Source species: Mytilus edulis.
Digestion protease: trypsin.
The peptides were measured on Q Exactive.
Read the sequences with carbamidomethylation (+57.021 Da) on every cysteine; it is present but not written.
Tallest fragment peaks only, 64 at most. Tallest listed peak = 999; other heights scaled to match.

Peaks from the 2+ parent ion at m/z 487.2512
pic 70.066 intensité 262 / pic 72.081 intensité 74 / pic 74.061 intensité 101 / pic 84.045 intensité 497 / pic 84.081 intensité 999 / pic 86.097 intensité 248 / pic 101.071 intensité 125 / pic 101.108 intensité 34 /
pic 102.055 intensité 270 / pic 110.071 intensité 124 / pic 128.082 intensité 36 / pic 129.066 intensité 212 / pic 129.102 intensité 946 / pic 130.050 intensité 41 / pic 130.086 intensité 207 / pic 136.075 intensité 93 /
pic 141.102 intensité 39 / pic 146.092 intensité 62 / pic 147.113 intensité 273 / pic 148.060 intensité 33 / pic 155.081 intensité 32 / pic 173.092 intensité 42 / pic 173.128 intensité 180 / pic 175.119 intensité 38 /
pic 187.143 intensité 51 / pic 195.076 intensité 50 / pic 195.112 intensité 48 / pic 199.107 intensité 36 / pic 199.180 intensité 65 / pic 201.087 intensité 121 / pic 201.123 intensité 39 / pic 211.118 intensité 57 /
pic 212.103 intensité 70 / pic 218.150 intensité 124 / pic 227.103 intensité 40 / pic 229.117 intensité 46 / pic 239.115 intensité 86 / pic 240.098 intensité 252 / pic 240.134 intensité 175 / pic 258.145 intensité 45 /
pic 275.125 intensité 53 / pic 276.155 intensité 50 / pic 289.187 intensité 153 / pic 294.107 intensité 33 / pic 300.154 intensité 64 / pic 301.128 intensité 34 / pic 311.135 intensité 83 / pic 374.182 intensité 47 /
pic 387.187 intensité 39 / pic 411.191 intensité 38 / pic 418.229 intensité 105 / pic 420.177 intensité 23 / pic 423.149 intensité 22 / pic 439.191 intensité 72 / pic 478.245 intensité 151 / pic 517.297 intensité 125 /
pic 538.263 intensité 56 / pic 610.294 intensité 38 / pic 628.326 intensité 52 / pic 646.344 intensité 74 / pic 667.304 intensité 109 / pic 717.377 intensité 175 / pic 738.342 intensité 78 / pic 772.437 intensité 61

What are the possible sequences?
QQAEVEAAK (99%)

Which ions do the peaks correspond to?
147.11  y1
218.15  y2
289.19  y3
418.23  y4
517.30  y5
646.34  y6
717.38  y7
129.10  y1-18
130.09  y1-17
201.12  y2-17
628.33  y6-18
239.12  b2-18
240.10  b2-17
311.14  b3-17
439.19  b4-18
538.26  b5-18
667.30  b6-18
738.34  b7-18
101.07  a1
478.25  p-18^2
300.15  int AEV
72.08  imm V
84.05  imm E-18
84.08  imm K-17
101.11  imm K
102.06  imm E

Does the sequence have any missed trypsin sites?
No missed sites.